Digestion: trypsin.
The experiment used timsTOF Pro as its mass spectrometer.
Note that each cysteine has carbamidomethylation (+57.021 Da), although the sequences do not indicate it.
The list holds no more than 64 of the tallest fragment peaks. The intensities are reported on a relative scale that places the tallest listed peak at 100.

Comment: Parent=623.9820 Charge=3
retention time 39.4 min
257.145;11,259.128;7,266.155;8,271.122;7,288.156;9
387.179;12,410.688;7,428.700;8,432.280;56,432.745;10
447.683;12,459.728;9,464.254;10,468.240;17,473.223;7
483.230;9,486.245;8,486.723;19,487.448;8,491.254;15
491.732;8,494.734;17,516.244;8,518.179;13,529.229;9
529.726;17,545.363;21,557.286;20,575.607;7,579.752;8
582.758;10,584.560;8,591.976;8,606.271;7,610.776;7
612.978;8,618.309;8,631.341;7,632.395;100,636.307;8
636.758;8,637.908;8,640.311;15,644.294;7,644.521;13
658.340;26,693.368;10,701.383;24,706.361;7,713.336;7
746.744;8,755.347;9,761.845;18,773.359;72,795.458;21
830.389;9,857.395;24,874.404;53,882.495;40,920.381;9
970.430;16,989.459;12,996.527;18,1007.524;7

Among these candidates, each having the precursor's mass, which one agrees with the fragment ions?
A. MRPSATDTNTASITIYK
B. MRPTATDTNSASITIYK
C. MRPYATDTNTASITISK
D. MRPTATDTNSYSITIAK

D fits best. Matched b and y ions stand at 1 for A, 10 for B, 0 for C and 13 for D.

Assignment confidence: 99%
Assignments: 271.122 (b(2)-NH3) | 387.179 (b(7)++) | 428.700 (b(8)-H2O++) | 432.280 (y(4)) | 432.745 (y(8)-H2O++) | 468.240 (b(4)-H2O) | 486.245 (b(4)) | 494.734 (b(9)++) | 529.726 (b(10)-NH3++) | 545.363 (y(5)) | 557.286 (b(5)) | 610.776 (b(11)-H2O++) | 618.309 (precursor-NH3+++) | 632.395 (y(6)) | 640.311 (b(6)-H2O) | 658.340 (b(6)) | 755.347 (b(7)-H2O) | 761.845 (b(14)-NH3++) | 773.359 (b(7)) | 795.458 (y(7)) | 857.395 (b(8)-NH3) | 874.404 (b(8)) | 882.495 (y(8)) | 970.430 (b(9)-H2O) | 996.527 (y(9))